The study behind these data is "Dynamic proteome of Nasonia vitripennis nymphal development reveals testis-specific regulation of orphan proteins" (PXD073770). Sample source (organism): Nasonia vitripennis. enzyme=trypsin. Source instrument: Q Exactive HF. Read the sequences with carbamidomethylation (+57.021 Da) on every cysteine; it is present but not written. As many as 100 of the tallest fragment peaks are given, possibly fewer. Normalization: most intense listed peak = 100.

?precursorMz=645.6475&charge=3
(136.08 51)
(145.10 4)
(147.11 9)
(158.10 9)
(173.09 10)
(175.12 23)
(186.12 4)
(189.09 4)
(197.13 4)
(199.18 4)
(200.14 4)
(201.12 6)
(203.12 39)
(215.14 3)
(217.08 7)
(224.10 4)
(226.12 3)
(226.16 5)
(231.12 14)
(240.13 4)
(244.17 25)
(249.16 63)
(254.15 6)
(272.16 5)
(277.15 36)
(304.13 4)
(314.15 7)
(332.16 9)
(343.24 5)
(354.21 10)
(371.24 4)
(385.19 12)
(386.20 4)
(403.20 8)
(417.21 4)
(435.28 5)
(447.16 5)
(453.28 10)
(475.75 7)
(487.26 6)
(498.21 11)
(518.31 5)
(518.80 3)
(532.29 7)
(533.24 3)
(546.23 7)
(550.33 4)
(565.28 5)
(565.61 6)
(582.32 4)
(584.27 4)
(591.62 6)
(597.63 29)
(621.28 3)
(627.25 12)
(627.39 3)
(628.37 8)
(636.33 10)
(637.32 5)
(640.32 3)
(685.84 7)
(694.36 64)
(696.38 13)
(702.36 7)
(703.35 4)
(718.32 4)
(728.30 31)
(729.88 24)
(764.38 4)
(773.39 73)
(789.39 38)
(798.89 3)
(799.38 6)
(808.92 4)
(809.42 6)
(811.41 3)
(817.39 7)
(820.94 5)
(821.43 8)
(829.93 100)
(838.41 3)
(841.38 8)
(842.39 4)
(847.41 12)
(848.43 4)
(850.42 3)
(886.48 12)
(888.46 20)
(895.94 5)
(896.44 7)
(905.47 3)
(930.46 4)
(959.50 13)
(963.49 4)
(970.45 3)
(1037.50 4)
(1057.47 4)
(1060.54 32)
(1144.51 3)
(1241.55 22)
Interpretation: GSPPAGKVPSSELTEYCR (secure)
PTMs: only the fixed ones
Calculated mass: 1933.9204 Da
Explained intensity: 21%
Bond coverage: 12 of 17
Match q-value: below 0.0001
Measured neutral mass: 1933.921 Da
Explained peaks:
* 175.12 = y1 +R
* 498.21 = y3 +YC
* 627.25 = y4 +E
* 728.30 = y5 +T
* 841.38 = y6 +L
* 970.45 = y7 +E
* 1057.47 = y8 +S
* 1144.51 = y9 +S
* 1241.55 = y10 +P
* 621.28 = y10++
* 798.89 = y14++
* 847.41 = y15++ +P
* 565.28 = y15+++
* 895.94 = y16++ +P
* 597.63 = y16+++
* 838.41 = y15-H2O++
* 930.46 = y17-H2O++
* 224.10 = b3-H2O
* 136.08 = Y immonium
* 896.44 = y16++ isotope